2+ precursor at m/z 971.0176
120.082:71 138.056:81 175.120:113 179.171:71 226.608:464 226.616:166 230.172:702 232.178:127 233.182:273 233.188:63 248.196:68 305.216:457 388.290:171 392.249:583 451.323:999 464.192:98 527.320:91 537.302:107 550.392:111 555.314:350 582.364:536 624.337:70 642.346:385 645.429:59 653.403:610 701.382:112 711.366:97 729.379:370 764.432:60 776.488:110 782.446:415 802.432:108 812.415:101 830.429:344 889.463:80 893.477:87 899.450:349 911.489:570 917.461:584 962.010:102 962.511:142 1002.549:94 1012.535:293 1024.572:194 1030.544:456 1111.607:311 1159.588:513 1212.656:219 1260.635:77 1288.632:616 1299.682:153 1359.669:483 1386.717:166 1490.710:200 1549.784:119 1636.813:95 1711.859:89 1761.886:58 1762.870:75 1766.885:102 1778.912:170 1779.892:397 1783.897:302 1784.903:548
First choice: (tmtpro)-SYSSTSIEEAMK(tmtpro) (prob. 99%)
Elemental formula: C71[13C]14H139N15[15N]4O29S | Bonds covered: 11 of 11 | Residues the ladder does not order: none
Interpreted peaks: 305.216 cleaved tag | 392.249 b1 | 451.323 y1 | 527.320 a2 | 537.302 b2-H2O | 555.314 b2 | 582.364 y2 | 624.337 b3-H2O | 642.346 b3 | 653.403 y3 | 701.382 a4 | 711.366 b4-H2O | 729.379 b4 | 764.432 y4-H2O | 782.446 y4 | 802.432 a5 | 812.415 b5-H2O | 830.429 b5 | 889.463 a6 | 893.477 y5-H2O | 899.450 b6-H2O | 911.489 y5 | 917.461 b6 | 962.010 precursor-H2O^2 | 962.511 precursor-NH3^2 | 1002.549 a7 | 1012.535 b7-H2O | 1024.572 y6 | 1030.544 b7 | 1111.607 y7 | 1159.588 b8 | 1212.656 y8 | 1260.635 a9 | 1288.632 b9 | 1299.682 y9 | 1359.669 b10 | 1386.717 y10 | 1490.710 b11 | 1549.784 y11

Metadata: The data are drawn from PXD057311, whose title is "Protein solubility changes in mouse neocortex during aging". The sample material stems from Mus musculus. Sample conditions: run type: fraction series; material: neocortex; fraction: basic pH fraction 64. The protease here was trypsin. Instrument used: Orbitrap Exploris 480. Fragmentation used: HCD.